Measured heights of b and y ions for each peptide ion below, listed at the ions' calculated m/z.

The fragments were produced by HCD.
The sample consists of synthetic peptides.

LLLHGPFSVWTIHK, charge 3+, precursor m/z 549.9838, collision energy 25
> 147.113:80 "y1"
> 227.175:290 "b2"
> 249.655:10 "y4++"
> 284.172:130 "y2"
> 340.259:40 "b3"
> 342.695:330 "y5++"
> 392.229:130 "y6++"
> 397.256:80 "y3"
> 433.250:80 "b8++"
> 435.745:60 "y7++"
> 477.318:80 "b4"
> 482.784:20 "b9++"
> 498.303:370 "y4"
> 534.340:50 "b5"
> 575.824:20 "b10++"
> 586.317:260 "y10++"
> 654.846:550 "y11++"
> 684.383:1000 "y5"
> 711.388:530 "y12++"
> 751.419:80 "b13++"
> 767.930:160 "y13++"
> 778.461:100 "b7"
> 783.451:120 "y6"
> 865.493:330 "b8"
> 870.483:100 "y7"
> 964.561:230 "b9"
> 1171.626:50 "y10"

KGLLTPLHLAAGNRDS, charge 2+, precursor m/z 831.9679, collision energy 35
> 186.124:60 "b2"
> 299.208:180 "b3"
> 377.178:20 "y3"
> 412.292:170 "b4"
> 470.733:110 "y9++"
> 491.221:20 "y4"
> 513.340:160 "b5"
> 527.275:10 "y10++"
> 548.242:90 "y5"
> 575.802:90 "y11++"
> 610.392:10 "b6"
> 619.279:140 "y6"
> 626.326:50 "y12++"
> 682.868:10 "y13++"
> 690.317:350 "y7"
> 723.476:20 "b7"
> 739.410:20 "y14++"
> 767.920:40 "y15++"
> 779.447:20 "b15++"
> 803.401:320 "y8"
> 860.535:40 "b8"
> 940.460:280 "y9"
> 973.619:40 "b9"
> 1044.656:20 "b10"
> 1053.544:80 "y10"
> 1150.596:1000 "y11"
> 1251.644:220 "y12"
> 1364.728:60 "y13"

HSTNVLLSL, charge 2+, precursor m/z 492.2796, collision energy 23
> 132.102:160 "y1"
> 219.134:960 "y2"
> 225.098:10 "b2"
> 270.132:40 "b5++"
> 326.674:400 "b6++"
> 332.218:120 "y3"
> 383.216:320 "b7++"
> 426.732:230 "b8++"
> 440.189:40 "b4"
> 445.302:20 "y4"
> 539.257:480 "b5"
> 652.341:1000 "b6"
> 765.425:960 "b7"
> 852.457:160 "b8"

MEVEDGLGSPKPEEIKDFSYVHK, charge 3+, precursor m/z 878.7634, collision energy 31
> 147.113:101 "y1"
> 261.090:1000 "b2"
> 284.172:348 "y2"
> 360.159:180 "b3"
> 383.240:56 "y3"
> 489.201:34 "b4"
> 512.267:22 "y8++"
> 546.303:34 "y4"
> 568.809:22 "y9++"
> 604.228:34 "b5"
> 633.336:67 "y5"
> 661.250:45 "b6"
> 746.378:259 "y12++"
> 774.334:34 "b7"
> 780.404:112 "y6"
> 810.425:22 "y13++"
> 858.951:191 "y14++"
> 870.430:45 "b16++"
> 895.431:157 "y7"
> 902.467:90 "y15++"
> 930.978:225 "y16++"
> 987.520:79 "y17++"
> 1016.031:180 "y18++"
> 1023.526:101 "y8"
> 1073.544:225 "y19++"
> 1136.610:45 "y9"
> 1138.066:191 "y20++"
> 1187.600:157 "y21++"
> 1252.121:45 "y22++"
> 1491.748:247 "y12"
> 1716.896:34 "y14"

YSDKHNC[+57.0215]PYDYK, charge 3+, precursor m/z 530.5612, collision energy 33
> 147.113:300 "y1"
> 251.103:90 "b2"
> 310.176:1000 "y2"
> 343.163:20 "y5++"
> 366.130:20 "b3"
> 373.167:60 "b6++"
> 423.179:20 "y6++"
> 425.203:90 "y3"
> 453.182:110 "b7++"
> 494.225:10 "b4"
> 501.709:40 "b8++"
> 548.729:160 "y8++"
> 583.240:40 "b9++"
> 588.266:60 "y4"
> 612.777:140 "y9++"
> 631.283:20 "b5"
> 640.754:370 "b10++"
> 670.290:150 "y10++"
> 685.319:330 "y5"
> 713.806:500 "y11++"
> 722.285:10 "b11++"
> 745.326:50 "b6"
> 845.350:80 "y6"
> 905.357:60 "b7"
> 959.393:110 "y7"
> 1002.410:20 "b8"
> 1096.452:80 "y8"
> 1280.500:20 "b10"

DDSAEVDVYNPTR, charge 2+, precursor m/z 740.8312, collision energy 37
> 175.119:200 "y1"
> 231.061:500 "b2"
> 276.167:30 "y2"
> 318.093:330 "b3"
> 373.219:470 "y3"
> 389.130:140 "b4"
> 487.262:300 "y4"
> 518.173:140 "b5"
> 617.241:20 "b6"
> 650.326:550 "y5"
> 732.268:10 "b7"
> 749.394:700 "y6"
> 864.421:1000 "y7"
> 963.489:600 "y8"
> 1092.532:360 "y9"
> 1163.569:110 "y10"
> 1250.601:40 "y11"

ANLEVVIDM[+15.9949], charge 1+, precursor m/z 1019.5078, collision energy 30
> 166.053:170 "y1"
> 186.087:290 "b2"
> 281.080:680 "y2"
> 299.171:430 "b3"
> 394.164:250 "y3"
> 428.214:810 "b4"
> 493.233:260 "y4"
> 527.282:1000 "b5"
> 592.301:60 "y5"
> 626.351:390 "b6"
> 739.435:40 "b7"

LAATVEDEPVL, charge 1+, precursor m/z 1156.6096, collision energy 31
> 185.128:260 "b2"
> 231.170:200 "y2"
> 256.166:220 "b3"
> 328.223:1000 "y3"
> 357.213:490 "b4"
> 456.282:220 "b5"
> 585.324:140 "b6"
> 700.351:240 "b7"
> 829.394:170 "b8"

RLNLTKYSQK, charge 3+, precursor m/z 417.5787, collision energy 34
> 147.113:440 "y1"
> 270.192:120 "b2"
> 275.171:60 "y2"
> 299.687:30 "b5++"
> 362.203:300 "y3"
> 377.708:30 "y6++"
> 384.235:1000 "b3"
> 445.266:160 "b7++"
> 488.782:60 "b8++"
> 497.319:390 "b4"
> 525.267:450 "y4"
> 552.812:30 "b9++"
> 598.367:310 "b5"
> 653.362:250 "y5"
> 726.462:240 "b6"
> 754.409:120 "y6"
> 889.525:30 "b7"

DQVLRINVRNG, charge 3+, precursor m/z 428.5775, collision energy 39
> 190.082:50 "y2"
> 244.093:300 "b2"
> 346.183:100 "y3"
> 414.744:240 "y7++"
> 445.252:150 "y4"
> 471.286:1000 "y8++"
> 520.820:1000 "y9++"
> 547.825:40 "b9++"
> 559.295:260 "y5"
> 584.849:40 "y10++"
> 672.379:310 "y6"

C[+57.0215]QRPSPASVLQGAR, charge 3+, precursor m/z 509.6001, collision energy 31
> 175.119:120 "y1"
> 216.122:20 "y4++"
> 246.156:30 "y2"
> 272.664:100 "y5++"
> 289.096:10 "b2"
> 303.178:360 "y3"
> 315.145:100 "b5++"
> 363.671:110 "b6++"
> 399.190:200 "b7++"
> 431.236:770 "y4"
> 442.706:220 "b8++"
> 445.198:80 "b3"
> 449.759:40 "y9++"
> 492.240:80 "b9++"
> 544.320:1000 "y5"
> 548.782:30 "b10++"
> 619.852:70 "y12++"
> 629.282:340 "b5"
> 643.389:240 "y6"
> 730.421:440 "y7"
> 797.372:170 "b7"
> 801.458:140 "y8"
> 884.404:310 "b8"
> 898.510:50 "y9"
> 983.473:230 "b9"
> 1096.557:40 "b10"

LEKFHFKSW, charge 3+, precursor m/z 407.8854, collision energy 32
> 205.097:920 "y1"
> 243.134:220 "b2"
> 292.129:800 "y2"
> 328.182:20 "b5++"
> 352.679:380 "y5++"
> 420.224:1000 "y3"
> 426.214:240 "y6++"
> 465.763:40 "b7++"
> 490.261:480 "y7++"
> 509.279:40 "b8++"
> 554.782:620 "y8++"
> 567.293:660 "y4"
> 704.352:500 "y5"
> 802.425:20 "b6"
> 851.420:360 "y6"

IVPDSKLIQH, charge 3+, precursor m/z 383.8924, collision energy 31
> 156.077:1000 "y1"
> 199.113:20 "y3++"
> 213.160:130 "b2"
> 284.135:70 "y2"
> 319.703:10 "y5++"
> 363.219:100 "y6++"
> 397.219:110 "y3"
> 420.732:70 "y7++"
> 469.259:350 "y8++"
> 510.303:120 "y4"
> 638.398:40 "y5"
> 725.430:120 "y6"
> 840.457:120 "y7"